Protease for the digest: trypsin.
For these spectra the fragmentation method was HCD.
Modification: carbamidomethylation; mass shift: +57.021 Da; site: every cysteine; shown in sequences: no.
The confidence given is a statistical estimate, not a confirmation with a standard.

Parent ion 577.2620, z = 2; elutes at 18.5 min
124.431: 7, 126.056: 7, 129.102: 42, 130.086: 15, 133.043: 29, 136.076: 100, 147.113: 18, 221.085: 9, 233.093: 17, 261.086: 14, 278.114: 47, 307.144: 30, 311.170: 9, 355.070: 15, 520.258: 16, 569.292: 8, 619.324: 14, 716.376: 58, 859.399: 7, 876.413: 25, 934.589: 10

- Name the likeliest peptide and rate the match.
  YNCPVNVCK (high)

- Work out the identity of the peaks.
  y1-H2O at 129.102 | y1-NH3 at 130.086 | imm. C(cam) at 133.043 | imm. Y at 136.076 | y1 at 147.113 | b2-NH3 at 261.086 | b2 at 278.114 | y2 at 307.144 | internal-PVN at 311.170 | y4 at 520.258 | y5 at 619.324 | y6 at 716.376 | y7 at 876.413

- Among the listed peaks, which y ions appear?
  y1, y2, y4, y5, y6 and y7.

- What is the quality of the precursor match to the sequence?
  Against the calculated m/z of 577.2601, the error is +3.3 ppm.

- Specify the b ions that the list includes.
  b2.